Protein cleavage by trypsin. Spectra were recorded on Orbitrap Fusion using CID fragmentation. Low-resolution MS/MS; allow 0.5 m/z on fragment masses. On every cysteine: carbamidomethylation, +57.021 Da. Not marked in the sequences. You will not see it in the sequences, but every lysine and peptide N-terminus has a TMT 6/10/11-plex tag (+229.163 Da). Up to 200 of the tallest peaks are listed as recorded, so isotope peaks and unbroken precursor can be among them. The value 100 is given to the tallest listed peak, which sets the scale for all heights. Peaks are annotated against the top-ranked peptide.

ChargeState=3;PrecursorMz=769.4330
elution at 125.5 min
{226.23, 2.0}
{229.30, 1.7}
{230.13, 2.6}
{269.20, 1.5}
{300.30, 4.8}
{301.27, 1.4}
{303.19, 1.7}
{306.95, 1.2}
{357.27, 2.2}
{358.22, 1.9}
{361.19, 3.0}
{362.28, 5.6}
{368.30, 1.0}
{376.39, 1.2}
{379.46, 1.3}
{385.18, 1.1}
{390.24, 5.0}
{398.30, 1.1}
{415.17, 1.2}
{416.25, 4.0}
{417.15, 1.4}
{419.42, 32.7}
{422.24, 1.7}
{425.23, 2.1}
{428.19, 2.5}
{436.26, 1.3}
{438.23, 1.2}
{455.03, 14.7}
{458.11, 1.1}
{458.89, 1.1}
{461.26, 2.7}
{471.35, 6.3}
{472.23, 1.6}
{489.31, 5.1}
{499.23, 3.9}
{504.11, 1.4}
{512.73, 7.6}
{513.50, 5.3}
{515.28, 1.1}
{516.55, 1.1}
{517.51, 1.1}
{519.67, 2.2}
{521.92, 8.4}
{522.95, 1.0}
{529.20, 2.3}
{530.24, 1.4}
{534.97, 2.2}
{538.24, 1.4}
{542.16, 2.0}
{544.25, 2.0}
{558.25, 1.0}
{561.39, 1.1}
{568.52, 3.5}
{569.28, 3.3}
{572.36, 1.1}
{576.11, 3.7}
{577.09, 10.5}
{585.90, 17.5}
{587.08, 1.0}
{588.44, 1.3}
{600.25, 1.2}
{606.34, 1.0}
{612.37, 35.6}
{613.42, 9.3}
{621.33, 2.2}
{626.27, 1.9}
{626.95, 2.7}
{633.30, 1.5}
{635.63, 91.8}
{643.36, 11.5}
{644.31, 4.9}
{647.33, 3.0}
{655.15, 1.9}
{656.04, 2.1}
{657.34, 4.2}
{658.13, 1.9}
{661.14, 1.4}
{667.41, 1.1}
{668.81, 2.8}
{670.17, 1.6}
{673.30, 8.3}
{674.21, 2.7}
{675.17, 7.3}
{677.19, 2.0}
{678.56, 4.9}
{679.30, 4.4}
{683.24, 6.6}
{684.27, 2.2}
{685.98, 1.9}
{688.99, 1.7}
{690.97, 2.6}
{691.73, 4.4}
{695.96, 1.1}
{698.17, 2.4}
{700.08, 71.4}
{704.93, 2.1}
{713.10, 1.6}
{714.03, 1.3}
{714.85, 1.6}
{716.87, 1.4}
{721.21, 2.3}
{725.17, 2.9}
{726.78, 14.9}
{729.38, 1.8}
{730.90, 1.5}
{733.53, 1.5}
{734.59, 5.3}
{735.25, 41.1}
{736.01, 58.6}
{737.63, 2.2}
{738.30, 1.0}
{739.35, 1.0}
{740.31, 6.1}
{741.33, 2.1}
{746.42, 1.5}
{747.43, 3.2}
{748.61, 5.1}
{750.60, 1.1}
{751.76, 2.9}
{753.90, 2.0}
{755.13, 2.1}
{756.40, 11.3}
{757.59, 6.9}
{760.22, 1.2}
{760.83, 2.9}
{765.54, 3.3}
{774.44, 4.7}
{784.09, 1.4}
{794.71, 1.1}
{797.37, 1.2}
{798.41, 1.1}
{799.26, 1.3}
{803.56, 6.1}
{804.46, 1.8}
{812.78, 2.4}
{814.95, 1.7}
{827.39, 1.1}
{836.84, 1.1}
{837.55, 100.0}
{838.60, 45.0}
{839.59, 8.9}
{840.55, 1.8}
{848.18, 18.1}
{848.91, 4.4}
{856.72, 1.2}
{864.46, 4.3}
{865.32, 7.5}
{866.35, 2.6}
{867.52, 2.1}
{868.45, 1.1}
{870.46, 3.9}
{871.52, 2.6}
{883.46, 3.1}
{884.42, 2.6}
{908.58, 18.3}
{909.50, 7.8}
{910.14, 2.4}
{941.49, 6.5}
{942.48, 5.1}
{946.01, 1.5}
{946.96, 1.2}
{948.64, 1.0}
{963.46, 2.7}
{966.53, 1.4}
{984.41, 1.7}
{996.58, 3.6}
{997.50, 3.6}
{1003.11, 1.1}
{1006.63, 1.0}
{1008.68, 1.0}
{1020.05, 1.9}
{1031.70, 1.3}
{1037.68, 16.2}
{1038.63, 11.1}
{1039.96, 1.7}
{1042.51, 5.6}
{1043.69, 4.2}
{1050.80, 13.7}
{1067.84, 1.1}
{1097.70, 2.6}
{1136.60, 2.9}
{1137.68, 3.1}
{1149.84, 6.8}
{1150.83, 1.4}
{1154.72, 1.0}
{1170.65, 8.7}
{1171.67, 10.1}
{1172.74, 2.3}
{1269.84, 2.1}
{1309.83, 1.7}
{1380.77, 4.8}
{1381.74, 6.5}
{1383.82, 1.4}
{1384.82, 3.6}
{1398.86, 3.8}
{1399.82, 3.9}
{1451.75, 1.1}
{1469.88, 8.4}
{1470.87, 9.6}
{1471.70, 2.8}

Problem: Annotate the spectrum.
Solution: {"416.25": "y3", "612.37": "y5", "837.55": "y8", "419.42": "y8^2", "908.58": "y9", "455.03": "y9^2", "1037.68": "y10", "1136.60": "y11", "544.25": "b2", "643.36": "b3", "756.40": "b4", "870.46": "b5", "941.49": "b6", "1042.51": "b7", "521.92": "b7^2", "1170.65": "b8", "585.90": "b8^2", "1269.84": "b9", "635.63": "b9^2", "1398.86": "b10", "700.08": "b10^2", "1469.88": "b11", "735.25": "b11^2", "848.18": "b14^2", "1380.77": "b10-H2O", "417.15": "y3 iso1", "613.42": "y5 iso1", "644.31": "b3 iso1", "757.59": "b4 iso1", "838.60": "y8 iso1", "871.52": "b5 iso1", "909.50": "y9 iso1", "1038.63": "y10 iso1", "1043.69": "b7 iso1", "1399.82": "b10 iso1"}

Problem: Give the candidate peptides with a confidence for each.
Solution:
#1 QWVLNATQVEAPGAPVLQR 99%